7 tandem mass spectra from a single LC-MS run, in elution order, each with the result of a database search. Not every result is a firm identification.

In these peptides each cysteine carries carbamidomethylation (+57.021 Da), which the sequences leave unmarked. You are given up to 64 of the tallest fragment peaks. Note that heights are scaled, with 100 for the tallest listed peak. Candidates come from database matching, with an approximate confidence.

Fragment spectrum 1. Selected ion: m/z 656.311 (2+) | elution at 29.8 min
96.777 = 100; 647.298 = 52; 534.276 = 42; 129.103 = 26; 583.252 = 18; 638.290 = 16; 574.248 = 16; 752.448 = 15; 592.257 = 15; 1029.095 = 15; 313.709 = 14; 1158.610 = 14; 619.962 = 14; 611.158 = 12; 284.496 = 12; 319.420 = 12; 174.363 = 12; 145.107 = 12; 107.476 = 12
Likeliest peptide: no peptide assigned

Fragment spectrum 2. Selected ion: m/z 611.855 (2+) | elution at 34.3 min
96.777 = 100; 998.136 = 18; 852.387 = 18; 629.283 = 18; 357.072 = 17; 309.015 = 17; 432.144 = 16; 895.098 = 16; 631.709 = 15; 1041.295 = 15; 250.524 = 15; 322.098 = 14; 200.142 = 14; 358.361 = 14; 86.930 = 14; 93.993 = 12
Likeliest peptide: no peptide assigned

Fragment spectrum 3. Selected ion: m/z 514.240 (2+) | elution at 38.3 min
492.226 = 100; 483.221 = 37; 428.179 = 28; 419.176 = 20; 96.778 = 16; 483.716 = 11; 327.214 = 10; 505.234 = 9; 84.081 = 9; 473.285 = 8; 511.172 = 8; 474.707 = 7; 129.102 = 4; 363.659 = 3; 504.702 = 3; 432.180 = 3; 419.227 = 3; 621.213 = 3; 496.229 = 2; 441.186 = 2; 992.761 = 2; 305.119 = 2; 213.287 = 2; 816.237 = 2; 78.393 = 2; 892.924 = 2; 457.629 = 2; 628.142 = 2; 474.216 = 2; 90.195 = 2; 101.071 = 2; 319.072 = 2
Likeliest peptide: unassigned

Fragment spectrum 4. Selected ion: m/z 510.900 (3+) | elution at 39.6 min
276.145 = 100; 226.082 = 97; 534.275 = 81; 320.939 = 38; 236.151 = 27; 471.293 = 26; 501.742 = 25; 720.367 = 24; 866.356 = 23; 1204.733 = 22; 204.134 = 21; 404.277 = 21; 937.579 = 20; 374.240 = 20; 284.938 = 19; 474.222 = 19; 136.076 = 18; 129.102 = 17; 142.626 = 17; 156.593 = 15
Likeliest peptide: none found

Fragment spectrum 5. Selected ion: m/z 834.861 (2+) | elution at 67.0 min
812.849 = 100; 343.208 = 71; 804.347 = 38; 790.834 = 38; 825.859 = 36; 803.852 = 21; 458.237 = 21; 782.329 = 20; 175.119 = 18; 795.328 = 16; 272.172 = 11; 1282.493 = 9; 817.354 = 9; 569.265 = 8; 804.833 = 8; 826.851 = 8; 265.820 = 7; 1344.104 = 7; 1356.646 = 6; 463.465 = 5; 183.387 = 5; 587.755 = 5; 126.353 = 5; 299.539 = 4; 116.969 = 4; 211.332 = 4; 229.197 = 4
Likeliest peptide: unassigned

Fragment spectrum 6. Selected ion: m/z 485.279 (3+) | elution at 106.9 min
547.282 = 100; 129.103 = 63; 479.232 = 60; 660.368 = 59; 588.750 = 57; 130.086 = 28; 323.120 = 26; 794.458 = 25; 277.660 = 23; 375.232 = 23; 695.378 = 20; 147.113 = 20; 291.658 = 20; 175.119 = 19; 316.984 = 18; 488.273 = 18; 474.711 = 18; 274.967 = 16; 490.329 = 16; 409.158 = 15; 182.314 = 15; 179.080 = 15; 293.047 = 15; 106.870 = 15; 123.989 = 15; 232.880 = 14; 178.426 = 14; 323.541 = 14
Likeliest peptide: unknown

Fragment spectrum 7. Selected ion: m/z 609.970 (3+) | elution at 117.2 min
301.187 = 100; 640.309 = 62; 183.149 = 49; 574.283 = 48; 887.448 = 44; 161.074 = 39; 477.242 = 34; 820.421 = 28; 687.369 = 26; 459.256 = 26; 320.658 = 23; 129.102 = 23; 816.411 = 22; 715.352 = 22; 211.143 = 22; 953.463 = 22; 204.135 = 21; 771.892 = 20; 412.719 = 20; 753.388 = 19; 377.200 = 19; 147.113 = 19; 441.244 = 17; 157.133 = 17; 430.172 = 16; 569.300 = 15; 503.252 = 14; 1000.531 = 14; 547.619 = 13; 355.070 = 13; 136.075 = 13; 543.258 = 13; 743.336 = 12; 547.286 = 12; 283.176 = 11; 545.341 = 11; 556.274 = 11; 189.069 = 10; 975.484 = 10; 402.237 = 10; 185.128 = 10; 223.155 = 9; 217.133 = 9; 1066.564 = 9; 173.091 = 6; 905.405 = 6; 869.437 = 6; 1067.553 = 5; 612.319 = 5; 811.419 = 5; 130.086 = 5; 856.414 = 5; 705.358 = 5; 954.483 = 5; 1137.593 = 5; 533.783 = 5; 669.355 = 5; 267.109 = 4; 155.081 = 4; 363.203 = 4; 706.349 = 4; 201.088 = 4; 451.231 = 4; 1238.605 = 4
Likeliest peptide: no peptide assigned

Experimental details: Species listed for the study: Escherichia coli and Bacillus subtilis subsp. subtilis 6051-HGW. Recorded for this sample: strain: K12; material: cells; medium: M9 minimal medium with glucose; treatment: glucose-2-13C labeling; dose: 0% 13C2 glucose (natural abundance). The peptides come from proteins digested with trypsin. The peptide ions were fragmented by HCD; the mass spectrometer was Q Exactive Plus.